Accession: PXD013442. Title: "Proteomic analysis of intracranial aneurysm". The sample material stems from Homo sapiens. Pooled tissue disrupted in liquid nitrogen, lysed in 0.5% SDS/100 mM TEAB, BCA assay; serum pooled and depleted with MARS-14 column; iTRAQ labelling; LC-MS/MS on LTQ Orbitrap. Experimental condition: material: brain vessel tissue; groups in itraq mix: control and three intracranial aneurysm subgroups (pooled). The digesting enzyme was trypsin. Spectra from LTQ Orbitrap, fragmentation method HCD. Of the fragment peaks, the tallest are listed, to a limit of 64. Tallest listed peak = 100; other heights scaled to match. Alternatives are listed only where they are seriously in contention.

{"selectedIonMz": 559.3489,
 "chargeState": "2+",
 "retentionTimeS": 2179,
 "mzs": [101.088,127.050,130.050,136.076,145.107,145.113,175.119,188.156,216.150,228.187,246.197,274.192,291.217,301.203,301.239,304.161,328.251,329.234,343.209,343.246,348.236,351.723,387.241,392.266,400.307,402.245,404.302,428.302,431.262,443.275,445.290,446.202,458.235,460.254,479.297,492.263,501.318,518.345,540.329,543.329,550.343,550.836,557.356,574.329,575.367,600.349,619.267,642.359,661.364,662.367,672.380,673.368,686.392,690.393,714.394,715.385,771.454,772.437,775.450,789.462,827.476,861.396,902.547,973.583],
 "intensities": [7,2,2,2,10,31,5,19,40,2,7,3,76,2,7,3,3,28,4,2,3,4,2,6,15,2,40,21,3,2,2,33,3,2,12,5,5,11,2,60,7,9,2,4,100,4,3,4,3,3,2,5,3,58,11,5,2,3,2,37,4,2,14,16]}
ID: (+144.10)-AIVDGNLK(+144.10) (prob. 0.90)
Calculated mass: 1116.6746 Da
Share of listed intensity explained: 71%
Backbone bonds with an ion: 7 of 7
Precursor neutral mass: 1116.683 Da
Order not fixed by the main ion series: none
Labelled peaks: 216.150 -> b1 | 274.192 -> y1-NH3 | 291.217 -> y1 | 301.239 -> a2 | 329.234 -> b2 | 400.307 -> a3 | 404.302 -> y2 | 428.302 -> b3 | 501.318 -> y3-NH3 | 518.345 -> y3 | 543.329 -> b4 | 550.343 -> prec-H2O 2+ | 550.836 -> prec-NH3 2+ | 557.356 -> y4-H2O | 575.367 -> y4 | 600.349 -> b5 | 672.380 -> y5-H2O | 673.368 -> y5-NH3 | 690.393 -> y5 | 714.394 -> b6 | 771.454 -> y6-H2O | 772.437 -> y6-NH3 | 789.462 -> y6 | 827.476 -> b7 | 902.547 -> y7